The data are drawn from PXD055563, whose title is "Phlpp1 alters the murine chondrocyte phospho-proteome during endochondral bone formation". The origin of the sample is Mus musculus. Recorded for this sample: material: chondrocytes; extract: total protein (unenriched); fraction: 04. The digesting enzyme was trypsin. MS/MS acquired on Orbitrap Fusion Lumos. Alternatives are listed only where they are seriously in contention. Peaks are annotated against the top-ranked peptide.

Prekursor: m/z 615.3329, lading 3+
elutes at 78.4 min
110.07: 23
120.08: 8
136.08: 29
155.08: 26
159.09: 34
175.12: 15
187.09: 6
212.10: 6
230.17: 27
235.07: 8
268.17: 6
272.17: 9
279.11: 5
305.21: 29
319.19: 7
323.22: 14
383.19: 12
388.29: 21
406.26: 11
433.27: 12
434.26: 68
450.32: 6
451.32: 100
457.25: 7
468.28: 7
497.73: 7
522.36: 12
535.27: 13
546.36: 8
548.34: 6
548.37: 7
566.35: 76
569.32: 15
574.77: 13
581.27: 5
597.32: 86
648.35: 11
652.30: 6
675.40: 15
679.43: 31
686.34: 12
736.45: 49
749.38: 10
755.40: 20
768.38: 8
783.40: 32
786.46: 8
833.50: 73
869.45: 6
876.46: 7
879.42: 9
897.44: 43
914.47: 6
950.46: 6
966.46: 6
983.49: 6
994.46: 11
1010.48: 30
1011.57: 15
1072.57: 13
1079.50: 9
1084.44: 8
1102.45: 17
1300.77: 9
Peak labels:
136.08  imm(Y)
155.08  int PG
159.09  imm(W)
212.10  int NP
268.17  int PGL
305.21  intact tag
383.19  int PGLD
406.26  a1
434.26  b1
451.32  y1
548.34  y2-H2O
566.35  y2
569.32  a2
597.32  b2
679.43  y3
736.45  y4
755.40  a3
783.40  b3
833.50  y5
869.45  a4
879.42  b4-H2O
897.44  b4
994.46  b5-NH3
Call: [TMTpro]-EYWNNPGLDK[TMTpro]
Chance of being right: 99%
Other candidates: -
PTMs: a TMTpro tag on the N-terminus and a TMTpro tag on K10 | Calculated monoisotopic mass: 1842.9761 Da | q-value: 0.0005 | From protein: Protein KRI1 homolog (Kri1, F6WIU1) | Observed mass: 1842.977 Da